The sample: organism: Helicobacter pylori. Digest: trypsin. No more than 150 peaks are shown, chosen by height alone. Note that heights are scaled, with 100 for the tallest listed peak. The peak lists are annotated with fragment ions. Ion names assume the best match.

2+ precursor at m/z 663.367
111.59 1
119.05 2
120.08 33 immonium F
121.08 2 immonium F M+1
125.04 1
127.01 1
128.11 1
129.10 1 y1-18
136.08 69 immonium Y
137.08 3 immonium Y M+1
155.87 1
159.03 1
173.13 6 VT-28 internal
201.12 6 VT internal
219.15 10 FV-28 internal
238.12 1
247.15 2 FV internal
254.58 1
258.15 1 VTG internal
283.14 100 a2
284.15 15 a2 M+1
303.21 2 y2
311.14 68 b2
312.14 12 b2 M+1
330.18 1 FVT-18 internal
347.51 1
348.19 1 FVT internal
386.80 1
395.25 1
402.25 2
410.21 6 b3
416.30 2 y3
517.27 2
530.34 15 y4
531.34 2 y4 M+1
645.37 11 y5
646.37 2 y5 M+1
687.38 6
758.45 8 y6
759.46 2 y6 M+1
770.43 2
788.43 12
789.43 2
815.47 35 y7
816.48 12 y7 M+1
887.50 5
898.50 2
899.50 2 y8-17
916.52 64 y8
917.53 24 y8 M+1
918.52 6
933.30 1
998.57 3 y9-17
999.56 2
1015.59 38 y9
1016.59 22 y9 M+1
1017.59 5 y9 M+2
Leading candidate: YFVTGLDNLRK
Reliability: almost certain
Formula: C61H96N16O17; Theoretical neutral mass: 1324.7139 Da; Intensity explained: 91%; Bonds covered: 8 of 10; Order not fixed by the main ion series: Y1-F2, R10-K11